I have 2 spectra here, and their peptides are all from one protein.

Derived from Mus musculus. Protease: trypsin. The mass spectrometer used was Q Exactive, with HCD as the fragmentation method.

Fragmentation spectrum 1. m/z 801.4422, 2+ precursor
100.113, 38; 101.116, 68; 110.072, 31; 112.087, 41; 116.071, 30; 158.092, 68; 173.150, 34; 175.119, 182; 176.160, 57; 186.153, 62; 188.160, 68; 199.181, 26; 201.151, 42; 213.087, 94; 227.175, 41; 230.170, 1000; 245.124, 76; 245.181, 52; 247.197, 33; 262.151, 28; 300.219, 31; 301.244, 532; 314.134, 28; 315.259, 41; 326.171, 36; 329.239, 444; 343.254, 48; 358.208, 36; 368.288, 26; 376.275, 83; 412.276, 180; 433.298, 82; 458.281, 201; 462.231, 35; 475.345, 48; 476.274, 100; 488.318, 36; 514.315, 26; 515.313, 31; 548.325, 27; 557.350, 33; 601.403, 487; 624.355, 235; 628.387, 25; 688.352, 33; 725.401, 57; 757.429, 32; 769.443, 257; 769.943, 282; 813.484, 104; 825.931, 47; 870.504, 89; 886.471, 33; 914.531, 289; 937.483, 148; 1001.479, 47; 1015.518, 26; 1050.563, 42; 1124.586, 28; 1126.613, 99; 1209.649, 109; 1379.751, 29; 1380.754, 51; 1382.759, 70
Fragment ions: immonium R-17 (112.087); y1-17 (158.092); y1 (175.119); whole tag (230.170); y2-17 (245.124); y2 (262.151); a1 (301.244); PDT internal (314.134); PDI internal (326.171); b1 (329.239); y3-17 (358.208); b2-64 (412.276); b2 (476.274); y4 (488.318); y5 (601.403); b4-64 (624.355); b4 (688.352); b5-64 (725.401); prec-64^2 (769.443); prec-64^2 M+1 (769.943); y7 (813.484); y8 (914.531); b7-64 (937.483); b7 (1001.479); b8-64 (1050.563); y10 (1126.613); b9-18 (1209.649)
Peptide call: (tmt)-VM(ox)PDTPDILLSR
Confidence in the match: near certain, 99%

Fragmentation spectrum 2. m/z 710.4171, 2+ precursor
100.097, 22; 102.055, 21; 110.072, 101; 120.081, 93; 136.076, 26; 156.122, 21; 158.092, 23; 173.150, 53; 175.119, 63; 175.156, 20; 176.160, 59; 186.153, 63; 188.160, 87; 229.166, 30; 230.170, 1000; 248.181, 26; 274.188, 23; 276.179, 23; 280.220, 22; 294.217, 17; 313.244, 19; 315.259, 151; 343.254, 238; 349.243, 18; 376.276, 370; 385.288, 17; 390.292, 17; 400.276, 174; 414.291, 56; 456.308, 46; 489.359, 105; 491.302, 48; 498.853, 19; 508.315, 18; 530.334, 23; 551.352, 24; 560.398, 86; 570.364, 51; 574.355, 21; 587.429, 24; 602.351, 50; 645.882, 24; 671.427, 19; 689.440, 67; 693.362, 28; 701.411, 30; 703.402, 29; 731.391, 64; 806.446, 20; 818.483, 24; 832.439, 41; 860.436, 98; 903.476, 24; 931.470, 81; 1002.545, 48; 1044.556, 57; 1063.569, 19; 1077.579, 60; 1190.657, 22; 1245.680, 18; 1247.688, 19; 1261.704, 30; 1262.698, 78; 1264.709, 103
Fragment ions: immonium E (102.055); whole tag (230.170); a1 (315.259); b1 (343.254); y1 (376.276); b2 (400.276); y2 (489.359); y3 (560.398); a3 (574.355); b3 (602.351); y4-18 (671.427); y4 (689.440); prec-18^2 (701.411); a4 (703.402); b4 (731.391); y5 (818.483); a5 (832.439); b5 (860.436); a6 (903.476); b6 (931.470); y6-18 (1002.545); b7 (1044.556); y7 (1077.579)
Peptide call: (tmt)-LGW(ox)EEALK(tmt)
Confidence in the match: very likely, 90%

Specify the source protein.
Nebulin (Neb, A0A571BF58).